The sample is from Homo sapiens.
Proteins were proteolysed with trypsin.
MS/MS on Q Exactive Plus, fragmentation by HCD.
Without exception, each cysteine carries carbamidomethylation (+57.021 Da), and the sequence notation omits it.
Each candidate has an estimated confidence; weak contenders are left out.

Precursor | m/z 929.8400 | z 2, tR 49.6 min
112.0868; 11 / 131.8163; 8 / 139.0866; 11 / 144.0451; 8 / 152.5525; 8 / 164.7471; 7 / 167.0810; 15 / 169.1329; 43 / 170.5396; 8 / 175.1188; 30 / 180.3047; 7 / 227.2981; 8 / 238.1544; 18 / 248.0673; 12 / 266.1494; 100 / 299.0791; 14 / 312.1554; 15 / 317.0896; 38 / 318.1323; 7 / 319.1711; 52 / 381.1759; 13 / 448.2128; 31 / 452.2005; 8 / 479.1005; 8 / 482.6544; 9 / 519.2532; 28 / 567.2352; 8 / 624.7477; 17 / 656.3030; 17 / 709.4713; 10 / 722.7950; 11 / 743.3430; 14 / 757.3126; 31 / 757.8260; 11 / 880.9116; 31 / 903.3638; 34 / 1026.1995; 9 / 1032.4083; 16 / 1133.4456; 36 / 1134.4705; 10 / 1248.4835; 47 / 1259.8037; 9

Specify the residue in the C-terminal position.
Arginine (R)

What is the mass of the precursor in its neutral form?
Taking the proton mass 1.00728 off the m/z and then multiplying by 2 gives 1857.665 Da.

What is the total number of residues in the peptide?
Residues: 16.

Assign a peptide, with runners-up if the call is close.
#1 CSS(ph)PVDTECSHAEGSR (0.99)

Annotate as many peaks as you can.
immonium R-17 112.0868; y1 175.1188; b2 248.0673; PVD internal 312.1554; b3-98 317.0896; y3 319.1711; y4 448.2128; y5 519.2532; y10^2 567.2352; y11^2 624.7477; y6 656.3030; y7 743.3430; y14-98^2 757.3126; y8 903.3638; y9 1032.4083; y10 1133.4456; y11 1248.4835

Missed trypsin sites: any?
Missed cleavages: none.